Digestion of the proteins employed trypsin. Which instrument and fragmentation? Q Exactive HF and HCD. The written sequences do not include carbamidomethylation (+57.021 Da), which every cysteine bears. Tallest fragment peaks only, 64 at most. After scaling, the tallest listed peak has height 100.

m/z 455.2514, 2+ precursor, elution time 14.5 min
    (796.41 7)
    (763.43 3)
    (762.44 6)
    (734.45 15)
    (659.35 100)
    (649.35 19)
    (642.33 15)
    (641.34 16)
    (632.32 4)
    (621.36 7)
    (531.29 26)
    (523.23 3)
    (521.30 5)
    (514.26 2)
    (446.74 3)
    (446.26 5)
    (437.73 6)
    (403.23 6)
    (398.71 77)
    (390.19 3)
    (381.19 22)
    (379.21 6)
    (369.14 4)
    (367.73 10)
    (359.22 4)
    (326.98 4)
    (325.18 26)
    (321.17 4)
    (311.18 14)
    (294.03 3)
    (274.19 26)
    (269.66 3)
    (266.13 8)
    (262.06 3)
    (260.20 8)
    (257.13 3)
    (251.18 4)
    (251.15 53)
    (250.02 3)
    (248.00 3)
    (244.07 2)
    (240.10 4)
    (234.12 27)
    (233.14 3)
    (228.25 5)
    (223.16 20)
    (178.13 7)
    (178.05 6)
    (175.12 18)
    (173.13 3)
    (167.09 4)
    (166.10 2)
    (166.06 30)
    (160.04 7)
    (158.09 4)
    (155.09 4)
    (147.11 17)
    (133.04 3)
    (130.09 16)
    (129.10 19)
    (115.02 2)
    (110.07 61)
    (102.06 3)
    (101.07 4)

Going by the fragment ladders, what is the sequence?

Precursor at m/z 455.2514 and 2+, hence neutral mass 908.488 Da.

y ions in order from the C-terminus, measured from water plus a proton (19.018):
y1 175.12: +156.10 = R
y2 274.19: +99.07 = V
y3 403.23: +129.04 = E
y4 531.29: +128.06 = Q
y5 659.35: +128.06 = Q
y6 796.41: +137.06 = H
From the last y ion up to MH+: 113.09 = L/I

b ladder as read from the N-terminus, with a proton (1.007) as the base:
b2 251.15: +250.14 = possibly H + L/I
b3 379.21: +128.06 = Q

LHQQEVR, calculated mass 908.483 Da, is the peptide that was matched. Telling L from I takes more than these masses.

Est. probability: 0.99
Marked peaks:
- 101.07: imm. Q
- 102.06: imm. E
- 110.07: imm. H
- 158.09: y1-NH3
- 175.12: y1
- 223.16: a2
- 233.14: b2-H2O
- 251.15: b2
- 257.13: int. QQ
- 266.13: int. HQ
- 274.19: y2
- 321.17: y5-H2O²⁺
- 379.21: b3
- 390.19: y6-NH3²⁺
- 398.71: y6²⁺
- 403.23: y3
- 514.26: y4-NH3
- 523.23: int. HQQE
- 531.29: y4
- 641.34: y5-H2O
- 642.33: y5-NH3
- 659.35: y5
- 796.41: y6